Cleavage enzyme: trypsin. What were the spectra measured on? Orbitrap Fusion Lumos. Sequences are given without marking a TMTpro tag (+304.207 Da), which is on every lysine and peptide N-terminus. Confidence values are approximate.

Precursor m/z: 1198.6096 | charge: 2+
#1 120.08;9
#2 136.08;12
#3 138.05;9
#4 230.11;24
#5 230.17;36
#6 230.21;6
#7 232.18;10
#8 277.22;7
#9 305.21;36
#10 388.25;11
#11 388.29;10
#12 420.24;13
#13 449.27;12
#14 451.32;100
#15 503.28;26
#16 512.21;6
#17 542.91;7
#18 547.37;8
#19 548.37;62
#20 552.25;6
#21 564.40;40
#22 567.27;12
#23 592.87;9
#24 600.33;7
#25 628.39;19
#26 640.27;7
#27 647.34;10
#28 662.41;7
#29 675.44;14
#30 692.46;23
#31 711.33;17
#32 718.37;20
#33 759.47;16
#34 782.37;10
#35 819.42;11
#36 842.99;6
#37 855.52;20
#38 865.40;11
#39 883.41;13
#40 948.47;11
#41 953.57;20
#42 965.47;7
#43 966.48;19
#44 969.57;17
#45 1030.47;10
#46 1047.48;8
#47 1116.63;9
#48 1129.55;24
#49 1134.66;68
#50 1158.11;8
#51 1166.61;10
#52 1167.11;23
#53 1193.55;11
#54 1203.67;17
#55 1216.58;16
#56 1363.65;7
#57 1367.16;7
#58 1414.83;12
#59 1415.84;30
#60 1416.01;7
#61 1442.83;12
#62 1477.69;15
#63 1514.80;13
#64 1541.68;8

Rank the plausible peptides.
M(+15.99)DGSATFYSFNYQIK, 98%

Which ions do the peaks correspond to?
y1+ (451.32), y2+ (564.40), y3+ (692.46), y4+ (855.52), y5+ (969.57), y6+ (1116.63), y7+ (1203.67), b2+ (567.27), b4+ (711.33), b5+ (782.37), b6+ (883.41), b7+ (1030.47), b8+ (1193.55), b11+ (1541.68), y2-NH3+ (547.37), y3-NH3+ (675.44), b2-CH4SO+ (503.28), b5-CH4SO+ (718.37), b6-CH4SO+ (819.42), b6-H2O+ (865.40), b7-CH4SO+ (966.48), b8-CH4SO+ (1129.55), b9-CH4SO+ (1216.58), b10-CH4SO+ (1363.65), b11-CH4SO+ (1477.69), parent-CH4SO++ (1166.61), int. YSFN (512.21), imm(F) (120.08), imm(Y) (136.08), intact tag (305.21), parent-CH4SO++ 13C (1167.11)